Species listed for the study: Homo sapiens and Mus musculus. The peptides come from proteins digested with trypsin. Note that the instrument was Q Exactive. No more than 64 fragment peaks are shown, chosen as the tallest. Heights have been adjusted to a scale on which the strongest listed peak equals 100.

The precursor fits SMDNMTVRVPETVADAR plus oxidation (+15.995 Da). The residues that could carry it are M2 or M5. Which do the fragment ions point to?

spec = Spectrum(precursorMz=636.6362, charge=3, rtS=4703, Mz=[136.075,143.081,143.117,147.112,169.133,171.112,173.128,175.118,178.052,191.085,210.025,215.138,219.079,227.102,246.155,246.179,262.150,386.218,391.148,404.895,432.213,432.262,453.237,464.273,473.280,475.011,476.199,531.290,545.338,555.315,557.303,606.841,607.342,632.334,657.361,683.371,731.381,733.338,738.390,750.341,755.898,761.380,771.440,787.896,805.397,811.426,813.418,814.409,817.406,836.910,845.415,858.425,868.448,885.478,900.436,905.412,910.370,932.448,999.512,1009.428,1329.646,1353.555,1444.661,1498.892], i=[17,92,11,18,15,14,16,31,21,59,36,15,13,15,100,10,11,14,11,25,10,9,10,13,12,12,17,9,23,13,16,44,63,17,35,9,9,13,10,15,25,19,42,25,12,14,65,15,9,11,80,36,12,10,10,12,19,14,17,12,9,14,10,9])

Judged by b2 at 219.079, y14 2+ at 787.896 and y15 2+ at 845.415, the fit is to M5 and not to M2. Site assignment: M5 (SMDNM(ox)TVRVPETVADAR).

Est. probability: 99%
Interpreted peaks: 175.118 [y1], 191.085 [a2], 219.079 [b2], 246.155 [y2], 432.213 [y4], 476.199 [b8 2+], 531.290 [y5], 557.303 [y10 2+], 606.841 [y11 2+], 607.342 [y11 2+ iso1], 632.334 [y6], 657.361 [y12 2+], 755.898 [y14-CH4SO 2+], 761.380 [y7], 787.896 [y14 2+], 813.418 [y15-CH4SO 2+], 836.910 [y15-NH3 2+], 845.415 [y15 2+], 858.425 [y8]
Another precursor seems to contribute: KPSEIQQVNNPELGLSR, charge 3, m/z 637.01; its peaks: 262.150 [y2], 545.338 [y5], 555.315 [b5], 683.371 [b6], 811.426 [b7], 885.478 [y8], 999.512 [y9]